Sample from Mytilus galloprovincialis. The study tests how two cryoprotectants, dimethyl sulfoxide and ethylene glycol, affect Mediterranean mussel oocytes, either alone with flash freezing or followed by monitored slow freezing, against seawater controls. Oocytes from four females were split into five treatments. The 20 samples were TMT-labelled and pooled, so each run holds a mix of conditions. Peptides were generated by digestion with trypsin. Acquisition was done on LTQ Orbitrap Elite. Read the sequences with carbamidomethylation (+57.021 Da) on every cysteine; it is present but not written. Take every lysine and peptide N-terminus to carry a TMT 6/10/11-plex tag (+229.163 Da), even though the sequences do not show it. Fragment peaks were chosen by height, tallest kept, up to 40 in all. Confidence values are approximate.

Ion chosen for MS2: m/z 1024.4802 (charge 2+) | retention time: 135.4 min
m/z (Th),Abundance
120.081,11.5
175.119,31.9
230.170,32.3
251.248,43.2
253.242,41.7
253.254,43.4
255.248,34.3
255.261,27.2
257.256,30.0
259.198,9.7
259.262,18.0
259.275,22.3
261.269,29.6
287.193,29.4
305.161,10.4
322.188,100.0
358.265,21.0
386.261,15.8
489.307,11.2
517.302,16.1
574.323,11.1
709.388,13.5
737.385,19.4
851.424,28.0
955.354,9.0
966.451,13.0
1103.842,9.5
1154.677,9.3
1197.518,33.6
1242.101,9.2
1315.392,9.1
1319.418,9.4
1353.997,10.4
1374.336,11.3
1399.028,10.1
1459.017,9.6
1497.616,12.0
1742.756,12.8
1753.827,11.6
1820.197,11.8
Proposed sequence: GVMGYTEDDVVSEDFR
Match probability: 99%
Runners-up: none
Modified residues: only the fixed ones
Formula: C85[13C]4H135N20[15N]O32S
Precursor error: +2.5 ppm
Matched intensity: 44%
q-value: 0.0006
Neutral mass: 2046.946 Da
Stretches of unproven order: T6-D8, V10-D14
Ions assigned:
120.081 immonium F
175.119 y1
230.170 tag ion
259.198 a1
287.193 b1
305.161 y2-NH3
322.188 y2
358.265 a2
386.261 b2
489.307 a3
517.302 b3
574.323 b4
709.388 a5
737.385 b5
851.424 y7
966.451 y8